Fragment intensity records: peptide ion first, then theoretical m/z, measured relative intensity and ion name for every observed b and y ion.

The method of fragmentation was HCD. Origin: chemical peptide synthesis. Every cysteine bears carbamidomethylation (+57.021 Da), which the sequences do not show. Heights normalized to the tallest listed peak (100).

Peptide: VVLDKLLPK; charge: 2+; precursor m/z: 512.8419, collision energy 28
1. 147.113 4 "y1"
2. 199.144 47 "b2"
3. 244.166 33 "y2"
4. 299.718 1 "y5²⁺"
5. 312.228 3 "b3"
6. 357.250 5 "y3"
7. 413.773 39 "y7²⁺"
8. 427.255 3 "b4"
9. 463.308 35 "y8²⁺"
10. 598.429 10 "y5"
11. 668.434 9 "b6"
12. 713.456 26 "y6"
13. 781.518 16 "b7"
14. 826.540 100 "y7"
15. 878.571 1 "b8"
16. 925.608 9 "y8"

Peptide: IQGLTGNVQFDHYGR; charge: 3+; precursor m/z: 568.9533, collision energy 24
1. 175.119 1 "y1"
2. 232.140 2 "y2"
3. 242.150 29 "b2"
4. 266.635 1 "y4²⁺"
5. 299.171 7 "b3"
6. 324.148 1 "y5²⁺"
7. 395.204 2 "y3"
8. 397.683 1 "y6²⁺"
9. 412.255 2 "b4"
10. 461.712 1 "y7²⁺"
11. 511.246 2 "y8²⁺"
12. 513.303 1 "b5"
13. 532.263 3 "y4"
14. 568.268 2 "y9²⁺"
15. 570.325 1 "b6"
16. 596.778 13 "y10²⁺"
17. 647.290 27 "y5"
18. 647.302 27 "y11²⁺"
19. 684.367 1 "b7"
20. 703.844 5 "y12²⁺"
21. 732.355 100 "y13²⁺"
22. 783.436 1 "b8"
23. 794.358 4 "y6"
24. 796.384 7 "y14²⁺"
25. 911.495 1 "b9"
26. 922.417 4 "y7"
27. 1021.485 1 "y8"
28. 1135.528 1 "y9"
29. 1192.549 1 "y10"
30. 1293.597 1 "y11"

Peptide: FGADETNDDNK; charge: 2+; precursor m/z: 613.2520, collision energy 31
1. 147.113 12 "y1"
2. 205.097 100 "b2"
3. 261.156 29 "y2"
4. 276.134 24 "b3"
5. 376.183 12 "y3"
6. 391.161 22 "b4"
7. 418.175 5 "y7²⁺"
8. 491.210 11 "y4"
9. 605.253 27 "y5"
10. 706.300 51 "y6"
11. 835.343 40 "y7"
12. 950.370 60 "y8"
13. 1021.407 48 "y9"
14. 1078.428 68 "y10"

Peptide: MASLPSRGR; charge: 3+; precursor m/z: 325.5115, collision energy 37
1. 175.119 100 "y1"
2. 232.140 18 "y2"
3. 238.140 6 "y4²⁺"
4. 286.667 47 "y5²⁺"
5. 343.209 14 "y6²⁺"
6. 386.725 17 "y7²⁺"
7. 422.243 16 "y8²⁺"
8. 572.326 32 "y5"

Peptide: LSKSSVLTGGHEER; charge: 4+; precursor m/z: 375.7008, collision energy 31
1. 175.119 31 "y1"
2. 201.123 48 "b2"
3. 285.635 37 "y4²⁺"
4. 304.162 32 "y2"
5. 314.146 24 "y5²⁺"
6. 342.657 70 "y6²⁺"
7. 393.180 100 "y7²⁺"
8. 416.250 5 "b4"
9. 433.204 23 "y3"
10. 449.723 18 "y8²⁺"
11. 499.257 6 "y9²⁺"
12. 503.282 9 "b5"
13. 570.263 10 "y4"
14. 586.289 7 "y11²⁺"
15. 602.351 14 "b6"
16. 627.284 21 "y5"
17. 684.306 51 "y6"
18. 785.354 40 "y7"
19. 898.438 6 "y8"

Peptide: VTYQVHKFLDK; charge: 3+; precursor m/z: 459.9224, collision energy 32
1. 147.113 37 "y1"
2. 201.123 31 "b2"
3. 262.140 42 "y2"
4. 325.697 1 "y5²⁺"
5. 375.224 15 "y3"
6. 394.227 12 "y6²⁺"
7. 443.761 14 "y7²⁺"
8. 492.245 7 "b4"
9. 507.790 23 "y8²⁺"
10. 522.292 43 "y4"
11. 589.322 90 "y9²⁺"
12. 639.846 100 "y10²⁺"
13. 650.387 36 "y5"
14. 787.446 73 "y6"
15. 886.515 61 "y7"
16. 1014.573 24 "y8"

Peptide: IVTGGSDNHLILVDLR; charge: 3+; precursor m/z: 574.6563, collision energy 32
1. 175.119 10 "y1"
2. 213.160 29 "b2"
3. 288.203 38 "y2"
4. 314.207 4 "b3"
5. 403.230 13 "y3"
6. 489.808 2 "y8²⁺"
7. 502.298 10 "y4"
8. 546.830 4 "y9²⁺"
9. 604.343 4 "y10²⁺"
10. 615.382 23 "y5"
11. 647.859 5 "y11²⁺"
12. 676.370 11 "y12²⁺"
13. 704.881 25 "y13²⁺"
14. 728.466 30 "y6"
15. 755.405 100 "y14²⁺"
16. 804.939 12 "y15²⁺"
17. 841.551 19 "y7"
18. 978.609 5 "y8"
19. 1092.652 2 "y9"
20. 1107.579 4 "b11"

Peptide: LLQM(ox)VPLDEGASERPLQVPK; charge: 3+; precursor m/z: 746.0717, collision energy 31
1. 147.113 7 "y1"
2. 227.175 11 "b2"
3. 244.166 34 "y2"
4. 341.218 1 "y6²⁺"
5. 343.234 4 "y3"
6. 355.234 13 "b3"
7. 502.269 12 "b4"
8. 591.336 6 "y11²⁺"
9. 601.338 6 "b5"
10. 655.857 7 "y12²⁺"
11. 681.429 2 "y6"
12. 713.370 9 "y13²⁺"
13. 769.912 5 "y14²⁺"
14. 818.439 100 "y15²⁺"
15. 837.531 2 "y7"
16. 867.973 16 "y16²⁺"
17. 941.491 13 "y17²⁺"
18. 997.025 7 "b18²⁺"
19. 1005.520 6 "y18²⁺"
20. 1053.605 2 "y9"
21. 1181.664 3 "y11"
22. 1425.733 2 "y13"
23. 1635.870 2 "y15"

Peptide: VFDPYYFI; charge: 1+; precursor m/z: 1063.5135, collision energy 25
1. 279.170 5 "y2"
2. 362.171 11 "b3"
3. 442.234 11 "y3"
4. 459.224 11 "b4"
5. 622.287 34 "b5"
6. 702.350 64 "y5"
7. 785.350 100 "b6"
8. 817.377 12 "y6"
9. 932.419 52 "b7"

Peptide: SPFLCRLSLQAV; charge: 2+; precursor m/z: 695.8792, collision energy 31
1. 118.086 28 "y1"
2. 185.092 48 "b2"
3. 189.123 54 "y2"
4. 317.182 19 "y3"
5. 332.160 72 "b3"
6. 381.192 12 "b6²⁺"
7. 430.266 5 "y4"
8. 437.734 11 "b7²⁺"
9. 445.245 21 "b4"
10. 481.250 28 "b8²⁺"
11. 537.792 26 "b9²⁺"
12. 601.821 100 "b10²⁺"
13. 605.275 4 "b5"
14. 637.340 36 "b11²⁺"
15. 652.363 12 "y11²⁺"
16. 761.376 21 "b6"
17. 786.483 14 "y7"
18. 874.460 32 "b7"
19. 946.514 74 "y8"
20. 961.492 55 "b8"
21. 1059.598 52 "y9"
22. 1074.576 95 "b9"
23. 1202.635 53 "b10"
24. 1206.666 40 "y10"
25. 1273.672 9 "b11"

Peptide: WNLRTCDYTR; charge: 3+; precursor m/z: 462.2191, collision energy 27
1. 175.119 2 "y1"
2. 276.167 3 "y2"
3. 301.130 2 "b2"
4. 439.230 8 "y3"
5. 486.222 13 "y7²⁺"
6. 542.764 58 "y8²⁺"
7. 554.257 5 "y4"
8. 599.785 100 "y9²⁺"
9. 714.288 1 "y5"
10. 815.335 2 "y6"

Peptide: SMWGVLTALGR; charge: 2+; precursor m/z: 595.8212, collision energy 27
1. 175.119 3 "y1"
2. 219.080 17 "b2"
3. 232.140 12 "y2"
4. 345.224 11 "y3"
5. 365.235 1 "y7²⁺"
6. 405.159 10 "b3"
7. 416.262 22 "y4"
8. 462.181 23 "b4"
9. 486.785 37 "y9²⁺"
10. 517.309 50 "y5"
11. 552.305 2 "y10²⁺"
12. 561.249 11 "b5"
13. 630.393 98 "y6"
14. 674.333 3 "b6"
15. 729.462 27 "y7"
16. 775.381 1 "b7"
17. 786.483 100 "y8"
18. 846.418 1 "b8"
19. 972.562 60 "y9"

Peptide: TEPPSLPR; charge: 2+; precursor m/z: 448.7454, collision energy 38
1. 175.119 61 "y1"
2. 231.098 14 "b2"
3. 272.172 11 "y2"
4. 285.174 52 "y5²⁺"
5. 333.700 47 "y6²⁺"
6. 385.256 5 "y3"
7. 472.288 30 "y4"
8. 569.341 100 "y5"
9. 666.393 55 "y6"

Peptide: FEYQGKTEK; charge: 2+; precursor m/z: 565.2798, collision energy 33
1. 147.113 12 "y1"
2. 276.155 4 "y2"
3. 277.118 71 "b2"
4. 377.203 15 "y3"
5. 427.224 21 "y7²⁺"
6. 440.182 7 "b3"
7. 491.746 9 "y8²⁺"
8. 505.298 6 "y4"
9. 562.320 56 "y5"
10. 568.240 2 "b4"
11. 690.378 27 "y6"
12. 753.357 1 "b6"
13. 853.441 100 "y7"
14. 982.484 24 "y8"